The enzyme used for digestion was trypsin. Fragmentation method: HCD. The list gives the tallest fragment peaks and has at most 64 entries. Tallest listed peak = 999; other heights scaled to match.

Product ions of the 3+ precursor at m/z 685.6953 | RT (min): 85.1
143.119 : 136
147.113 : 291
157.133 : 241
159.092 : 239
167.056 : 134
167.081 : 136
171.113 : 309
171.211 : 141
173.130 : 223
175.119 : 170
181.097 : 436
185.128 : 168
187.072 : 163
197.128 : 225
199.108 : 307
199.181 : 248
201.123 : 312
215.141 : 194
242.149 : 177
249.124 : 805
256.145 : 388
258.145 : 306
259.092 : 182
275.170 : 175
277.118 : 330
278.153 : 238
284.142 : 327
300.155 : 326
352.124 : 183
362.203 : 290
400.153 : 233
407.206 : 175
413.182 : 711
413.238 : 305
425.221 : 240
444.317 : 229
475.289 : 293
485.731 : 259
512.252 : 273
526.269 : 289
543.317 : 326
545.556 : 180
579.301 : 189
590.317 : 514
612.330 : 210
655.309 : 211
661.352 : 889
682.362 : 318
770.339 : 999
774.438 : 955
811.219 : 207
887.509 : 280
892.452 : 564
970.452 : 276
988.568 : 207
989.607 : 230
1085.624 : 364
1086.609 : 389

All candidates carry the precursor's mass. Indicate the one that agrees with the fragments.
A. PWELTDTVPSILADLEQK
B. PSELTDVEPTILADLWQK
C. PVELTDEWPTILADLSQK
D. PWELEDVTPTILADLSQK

(D)
The number of matched b and y ions is 5 for A, 2 for B, 13 for C and 16 for D.

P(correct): 0.99
What each peak is: y(1) (147.113), int(LA-CO) (157.133), immonium W (159.092), int(TP-CO) (171.113), int(VT-CO) (173.130), int(TP-H2O) (181.097), int(LA) (185.128), int(AD) (187.072), int(TI-H2O) (197.128), int(TP) (199.108), int(VT) (201.123), int(TI) (215.141), a(2) (256.145), y(2)-NH3 (258.145), y(2) (275.170), b(2) (284.142), int(TPT) (300.155), y(3) (362.203), b(3) (413.182), int(TPTI) (413.238), y(4) (475.289), b(4) (526.269), y(10) 2+ (543.317), y(5) (590.317), b(5) (655.309), y(6) (661.352), b(6) (770.339), y(7) (774.438), b(8) (970.452), y(9) (988.568), y(10) (1085.624)